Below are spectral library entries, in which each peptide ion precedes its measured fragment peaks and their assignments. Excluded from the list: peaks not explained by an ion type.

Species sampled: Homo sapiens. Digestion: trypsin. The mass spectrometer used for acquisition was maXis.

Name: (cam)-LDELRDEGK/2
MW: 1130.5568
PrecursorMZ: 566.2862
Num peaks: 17
315.17 3 y3-H2O
333.18 2 y3
415.18 2 b3
423.73 4 y7++
481.23 3 y8++
493.24 2 b8++
557.28 4 parent-H2O++
604.30 3 y5
700.35 4 y6-NH3
717.39 7 y6
799.40 6 b6
846.44 8 y7
928.43 3 b7
943.47 1 y8-H2O
961.46 25 y8
967.45 2 b8-H2O
1131.57 100 parent
Assignment confidence: 0.90

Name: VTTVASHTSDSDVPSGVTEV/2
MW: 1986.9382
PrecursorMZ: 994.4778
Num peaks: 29
341.18 3 int VPSG
348.18 3 y3
442.23 7 int PSGVT
447.25 2 y4
504.27 1 y5
571.27 7 int PSGVTE
591.30 2 y6
650.80 1 b13++
688.35 91 y7
696.36 1 b7
787.42 2 y8
884.46 2 b9
935.93 2 b19++
985.47 4 parent-H2O++
999.47 3 b10
1086.50 1 b11
1201.54 8 b12
1272.60 1 a13
1282.60 1 b13-H2O
1300.61 100 b13
1397.65 2 b14
1516.66 2 y15
1523.71 3 b16-H2O
1569.68 1 y16-H2O
1622.76 4 b17-H2O
1640.79 19 b17
1741.81 7 b18
1852.86 5 b19-H2O
1987.94 40 parent
Assignment confidence: 0.99